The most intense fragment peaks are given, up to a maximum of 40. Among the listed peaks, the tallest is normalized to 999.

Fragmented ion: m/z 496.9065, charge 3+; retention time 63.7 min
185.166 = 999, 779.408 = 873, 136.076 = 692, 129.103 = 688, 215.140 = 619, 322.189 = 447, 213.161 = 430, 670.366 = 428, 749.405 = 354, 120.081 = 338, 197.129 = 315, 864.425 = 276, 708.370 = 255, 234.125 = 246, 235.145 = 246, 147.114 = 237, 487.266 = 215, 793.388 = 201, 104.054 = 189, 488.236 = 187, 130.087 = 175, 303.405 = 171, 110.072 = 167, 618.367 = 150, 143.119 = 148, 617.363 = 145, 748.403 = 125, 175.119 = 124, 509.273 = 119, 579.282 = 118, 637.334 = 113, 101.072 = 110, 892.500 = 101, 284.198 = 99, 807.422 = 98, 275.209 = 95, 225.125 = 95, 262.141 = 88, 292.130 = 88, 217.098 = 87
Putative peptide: NFYQEHPNVANR (90%)
Mods: none
Elemental formula: C65H93N21O20
Matched intensity: 21%
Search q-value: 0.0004
Protein: ATP-dependent RNA helicase p62 (Rm62, P19109)
Taxon: Drosophila melanogaster
Residues whose order the peaks leave open: N1-E5, P7-N11
Fragment ions: 101.072 = imm Q | 110.072 = imm H | 120.081 = imm F | 136.076 = imm Y | 175.119 = y1 | 234.125 = a2 | 670.366 = y6 | 807.422 = y7

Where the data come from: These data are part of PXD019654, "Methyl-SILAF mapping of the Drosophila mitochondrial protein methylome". Species of origin: Drosophila melanogaster. The study maps mitochondrial protein methylation in Drosophila larvae using stable isotope labelling of amino acids in flies (methyl-SILAF) on holidic food. These runs appear to test whether folate species contribute methyl groups to proteins: larvae were fed heavy-labelled serine and total lysates were compared with a background run. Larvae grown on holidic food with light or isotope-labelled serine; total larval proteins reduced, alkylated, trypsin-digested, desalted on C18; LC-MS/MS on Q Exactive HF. Protease for the digest: trypsin. Fragmentation technique: HCD.